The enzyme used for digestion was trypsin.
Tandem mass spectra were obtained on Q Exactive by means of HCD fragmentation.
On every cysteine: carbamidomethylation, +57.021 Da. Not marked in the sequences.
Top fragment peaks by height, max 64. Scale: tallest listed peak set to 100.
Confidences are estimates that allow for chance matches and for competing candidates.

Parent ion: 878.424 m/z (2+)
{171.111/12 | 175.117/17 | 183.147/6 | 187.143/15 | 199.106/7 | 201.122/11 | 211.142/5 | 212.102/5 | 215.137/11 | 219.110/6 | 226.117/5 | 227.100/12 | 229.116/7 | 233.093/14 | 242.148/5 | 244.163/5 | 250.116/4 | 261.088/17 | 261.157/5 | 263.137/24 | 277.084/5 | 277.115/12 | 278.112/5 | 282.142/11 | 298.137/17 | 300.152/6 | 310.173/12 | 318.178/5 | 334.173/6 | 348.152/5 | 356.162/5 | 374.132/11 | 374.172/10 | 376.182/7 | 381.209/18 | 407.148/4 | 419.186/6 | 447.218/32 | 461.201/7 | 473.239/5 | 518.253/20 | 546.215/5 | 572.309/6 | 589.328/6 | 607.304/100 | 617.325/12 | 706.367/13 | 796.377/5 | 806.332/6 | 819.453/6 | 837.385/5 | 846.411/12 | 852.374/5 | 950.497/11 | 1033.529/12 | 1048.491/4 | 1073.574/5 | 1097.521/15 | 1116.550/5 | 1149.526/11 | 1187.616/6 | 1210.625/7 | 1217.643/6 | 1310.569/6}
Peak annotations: 171.11 -> a2; 199.11 -> b2; 282.14 -> b3-CH4SO; 298.14 -> int. PEA; 310.17 -> y2; 374.13 -> int. PM[Oxidation]E; 381.21 -> y3; 461.20 -> int. M[Oxidation]EAL; 546.22 -> b5; 607.30 -> y5; 706.37 -> y6; 806.33 -> b7; 846.41 -> p-CH4SO²⁺; 950.50 -> y8; 1033.53 -> y9-CH4SO; 1097.52 -> y9; 1149.53 -> b10; 1210.63 -> y10; 1217.64 -> y11-CH4SO
Interpretation: TPM[Oxidation]EALM[Oxidation]IMVPEAYK (confidence 98%)
Mods: oxidation on M3 and oxidation on M7
Intensity explained: 44%
Backbone bonds with an ion: 8 of 14
Residues the ladder does not order: T1-P2, M3-A5, I8-M9, P11-E12, Y14-K15